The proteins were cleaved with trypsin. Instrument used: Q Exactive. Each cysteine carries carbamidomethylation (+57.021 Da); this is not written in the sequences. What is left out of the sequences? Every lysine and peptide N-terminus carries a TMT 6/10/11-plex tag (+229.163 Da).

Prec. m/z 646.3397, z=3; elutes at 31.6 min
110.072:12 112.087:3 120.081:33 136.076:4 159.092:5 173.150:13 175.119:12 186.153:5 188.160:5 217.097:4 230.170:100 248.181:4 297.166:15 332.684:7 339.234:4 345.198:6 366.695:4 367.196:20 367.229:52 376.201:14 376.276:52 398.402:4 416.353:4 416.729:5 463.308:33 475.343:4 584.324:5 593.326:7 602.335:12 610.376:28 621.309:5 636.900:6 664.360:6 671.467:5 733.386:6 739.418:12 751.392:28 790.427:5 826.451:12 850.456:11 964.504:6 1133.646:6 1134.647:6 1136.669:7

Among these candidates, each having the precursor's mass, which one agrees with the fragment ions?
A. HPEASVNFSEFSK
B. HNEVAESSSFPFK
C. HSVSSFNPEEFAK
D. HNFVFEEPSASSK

Answer: A
How many b and y ions match? 14 for A, 3 for B, 2 for C and 3 for D.

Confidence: 99%
Identified fragments: 230.170 whole tag, 376.276 y1, 367.229 b1, 120.081 imm F, 463.308 y2, 610.376 y3, 751.392 b5, 367.196 b5-H2O(2+), 297.166 b3(2+), 376.201 b5(2+), 110.072 imm H, 826.451 y5, 739.418 y4, 850.456 b6, 332.684 b4(2+), 593.326 b3, 964.504 b7, 733.386 b5-H2O, 664.360 b4, 416.729 b6-H2O(2+), 339.234 a1